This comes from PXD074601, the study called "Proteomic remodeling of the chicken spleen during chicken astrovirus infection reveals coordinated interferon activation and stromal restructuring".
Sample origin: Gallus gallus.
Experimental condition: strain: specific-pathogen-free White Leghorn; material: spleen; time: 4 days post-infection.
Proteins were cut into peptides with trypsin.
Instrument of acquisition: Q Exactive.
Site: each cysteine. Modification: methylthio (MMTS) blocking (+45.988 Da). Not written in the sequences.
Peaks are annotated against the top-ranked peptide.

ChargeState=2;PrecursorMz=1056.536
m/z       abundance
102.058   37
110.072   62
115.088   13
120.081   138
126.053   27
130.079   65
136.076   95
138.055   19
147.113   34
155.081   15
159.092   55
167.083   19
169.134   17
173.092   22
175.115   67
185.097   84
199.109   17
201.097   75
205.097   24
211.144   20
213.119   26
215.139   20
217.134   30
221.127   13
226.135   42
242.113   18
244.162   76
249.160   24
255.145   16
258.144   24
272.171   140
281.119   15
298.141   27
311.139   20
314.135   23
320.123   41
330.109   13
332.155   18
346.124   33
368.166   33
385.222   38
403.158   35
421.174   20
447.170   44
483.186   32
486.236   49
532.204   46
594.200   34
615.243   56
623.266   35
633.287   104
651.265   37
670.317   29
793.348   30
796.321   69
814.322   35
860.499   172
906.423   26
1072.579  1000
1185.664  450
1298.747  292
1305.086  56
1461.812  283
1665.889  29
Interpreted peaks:
y2 +PR	272.171
y7	860.499
y9 +PD	1072.579
y10 +I	1185.664
y11 +I	1298.747
y12 +Y	1461.812
y14 +GF	1665.889
b4	447.170
b6 +GF	651.265
b7 +Y	814.322
y2-NH3	255.145
b3-H2O	314.135
b7-H2O	796.321
a6	623.266
internal-GF	205.097
internal-IP	211.144
internal-TI	215.139
internal-FY	311.139
internal-DGF	320.123
internal-TED	346.124
internal-DGFY	483.186
imm. F	120.081
imm. Y	136.076
ID: TTEDGFYIIPDNIFTIPR (90%)
Explained intensity: 67%
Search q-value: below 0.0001
Protein: Macrophage-expressed gene 1 protein (MPEG1, A0A8V1A5A2)
Residues: 74-91
Species: Gallus gallus
Measured neutral mass: 2111.057 Da
Order not fixed by the main ion series: T1-D4, G5-F6, P10-D11, N12-I16, P17-R18